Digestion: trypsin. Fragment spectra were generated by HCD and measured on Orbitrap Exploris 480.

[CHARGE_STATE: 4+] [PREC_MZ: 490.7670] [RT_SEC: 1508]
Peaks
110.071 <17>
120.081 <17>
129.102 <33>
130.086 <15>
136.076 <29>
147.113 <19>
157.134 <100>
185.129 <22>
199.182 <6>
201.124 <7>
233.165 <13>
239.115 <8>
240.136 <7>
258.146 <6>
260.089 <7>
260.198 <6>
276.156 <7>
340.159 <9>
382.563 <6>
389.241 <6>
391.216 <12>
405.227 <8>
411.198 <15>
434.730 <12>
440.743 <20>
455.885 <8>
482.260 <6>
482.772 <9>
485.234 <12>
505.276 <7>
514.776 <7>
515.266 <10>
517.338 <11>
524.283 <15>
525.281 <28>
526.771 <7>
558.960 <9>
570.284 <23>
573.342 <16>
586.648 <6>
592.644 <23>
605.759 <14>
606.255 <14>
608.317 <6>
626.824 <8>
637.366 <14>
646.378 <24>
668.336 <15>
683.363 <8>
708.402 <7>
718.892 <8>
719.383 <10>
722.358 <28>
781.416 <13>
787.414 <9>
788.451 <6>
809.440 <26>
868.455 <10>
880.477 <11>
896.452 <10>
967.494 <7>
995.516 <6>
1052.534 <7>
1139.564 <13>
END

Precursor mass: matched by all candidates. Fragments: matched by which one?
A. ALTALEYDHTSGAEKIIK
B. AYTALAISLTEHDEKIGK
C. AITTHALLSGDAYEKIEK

C - AITTHALLSGDAYEKIEK.

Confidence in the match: 99%
Marked peaks: 147.11 -> y1; 276.16 -> y2; 389.24 -> y3; 517.34 -> y4; 646.38 -> y5; 809.44 -> y6; 405.23 -> y6(2+); 880.48 -> y7; 440.74 -> y7(2+); 995.52 -> y8; 1052.53 -> y9; 526.77 -> y9(2+); 1139.56 -> y10; 570.28 -> y10(2+); 626.82 -> y11(2+); 683.36 -> y12(2+); 718.89 -> y13(2+); 787.41 -> y14(2+); 525.28 -> y14(3+); 558.96 -> y15(3+); 592.64 -> y16(3+); 185.13 -> b2; 524.28 -> b5; 708.40 -> b7; 722.36 -> b14(2+); 129.10 -> y1-18; 130.09 -> y1-17; 258.15 -> y2-18; 157.13 -> a2; 201.12 -> int(LS); 239.12 -> int(TH); 260.09 -> int(SGD); 411.20 -> int(TTHA); 110.07 -> imm. H; 136.08 -> imm. Y